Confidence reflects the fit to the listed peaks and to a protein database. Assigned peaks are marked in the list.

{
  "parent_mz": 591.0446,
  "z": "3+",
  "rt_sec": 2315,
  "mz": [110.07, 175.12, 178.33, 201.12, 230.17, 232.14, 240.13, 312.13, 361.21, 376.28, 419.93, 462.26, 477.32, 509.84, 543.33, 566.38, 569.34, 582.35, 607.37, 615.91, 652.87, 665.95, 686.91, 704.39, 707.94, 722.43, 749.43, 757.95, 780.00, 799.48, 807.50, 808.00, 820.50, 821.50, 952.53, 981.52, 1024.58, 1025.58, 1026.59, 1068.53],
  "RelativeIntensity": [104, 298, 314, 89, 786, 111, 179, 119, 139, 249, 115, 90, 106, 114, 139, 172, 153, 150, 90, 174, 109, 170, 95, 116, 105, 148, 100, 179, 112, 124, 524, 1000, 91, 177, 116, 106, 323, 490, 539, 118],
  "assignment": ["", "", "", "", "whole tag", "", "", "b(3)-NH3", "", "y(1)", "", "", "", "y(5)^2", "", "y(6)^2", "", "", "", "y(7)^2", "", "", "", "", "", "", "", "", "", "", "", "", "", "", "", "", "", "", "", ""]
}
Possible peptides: {"GRDIVVLGVEK(tmt)K(tmt)": "high"}
Chemical formula: C74[13C]8H145N19[15N]2O21
Calculated monoisotopic mass: 1770.1133 Da
Error: -0.7 ppm
Cleavages seen: 4 of 11
Source protein: Proteasome subunit alpha type-7 (PSMA7, O14818)

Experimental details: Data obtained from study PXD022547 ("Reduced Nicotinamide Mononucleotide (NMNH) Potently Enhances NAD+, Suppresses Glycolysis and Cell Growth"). The sample analysed here came from Homo sapiens. Experimental condition: material: cultured cells. Digestion was done with trypsin. The peptide ions were fragmented by HCD; the mass spectrometer was Orbitrap Fusion Lumos.